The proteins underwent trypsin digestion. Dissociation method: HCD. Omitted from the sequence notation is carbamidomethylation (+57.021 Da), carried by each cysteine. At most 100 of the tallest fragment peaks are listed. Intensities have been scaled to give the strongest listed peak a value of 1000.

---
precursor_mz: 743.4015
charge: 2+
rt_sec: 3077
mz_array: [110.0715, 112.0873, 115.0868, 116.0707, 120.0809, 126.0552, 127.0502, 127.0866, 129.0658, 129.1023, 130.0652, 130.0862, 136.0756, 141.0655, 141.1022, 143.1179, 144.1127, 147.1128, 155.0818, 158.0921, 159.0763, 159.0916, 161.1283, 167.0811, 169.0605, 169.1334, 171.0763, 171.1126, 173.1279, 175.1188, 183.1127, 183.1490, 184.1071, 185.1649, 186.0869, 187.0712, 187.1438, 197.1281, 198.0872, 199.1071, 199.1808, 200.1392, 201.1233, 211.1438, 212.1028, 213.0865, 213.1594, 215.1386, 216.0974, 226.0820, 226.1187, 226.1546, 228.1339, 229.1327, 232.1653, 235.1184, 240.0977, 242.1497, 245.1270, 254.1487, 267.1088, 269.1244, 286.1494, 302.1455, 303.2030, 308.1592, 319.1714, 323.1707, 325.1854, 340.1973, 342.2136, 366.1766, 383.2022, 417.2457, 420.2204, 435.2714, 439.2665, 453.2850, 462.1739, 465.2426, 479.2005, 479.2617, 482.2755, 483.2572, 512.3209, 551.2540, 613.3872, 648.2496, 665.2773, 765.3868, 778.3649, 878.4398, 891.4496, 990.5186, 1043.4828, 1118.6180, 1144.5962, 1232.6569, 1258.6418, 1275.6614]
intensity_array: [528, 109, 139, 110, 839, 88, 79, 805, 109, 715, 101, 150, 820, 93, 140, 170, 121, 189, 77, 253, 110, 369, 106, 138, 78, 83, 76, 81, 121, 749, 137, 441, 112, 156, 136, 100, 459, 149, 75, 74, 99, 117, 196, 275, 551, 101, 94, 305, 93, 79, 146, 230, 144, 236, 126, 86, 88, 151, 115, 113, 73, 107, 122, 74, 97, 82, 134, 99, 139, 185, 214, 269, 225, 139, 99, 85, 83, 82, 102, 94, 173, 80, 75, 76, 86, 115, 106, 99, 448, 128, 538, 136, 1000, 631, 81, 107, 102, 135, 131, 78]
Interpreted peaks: 112.0873: imm(R-NH3) | 158.0921: y1-NH3 | 159.0916: imm(W) | 175.1188: y1 | 183.1490: a2 | 211.1438: b2 | 245.1270: y2-NH3 | 302.1455: y3-NH3 | 308.1592: b3-NH3 | 319.1714: y3 | 325.1854: b3 | 383.2022: internal PNK(carb) | 462.1739: y4-NH3 | 479.2005: y4 | 479.2617: b4-NH3 | 512.3209: internal VLLW | 648.2496: y5-NH3 | 665.2773: y5 | 778.3649: y6 | 891.4496: y7 | 990.5186: y8 | 1144.5962: y9-NH3 | 1258.6418: y10-NH3 | 1275.6614: y10
Sequences that fit: {"LPNK(carb)VLLWCGSR": "90%"}
PTMs: carbamylation on K4
Formula: C66H108N20O17S
Calculated mass: 1484.7922 Da
Precursor error: -2.5 ppm
Explained intensity: 33%
Bonds covered: 9 of 11
Precursor neutral mass: 1484.788 Da
Residues whose order the peaks leave open: L1-P2, G10-S11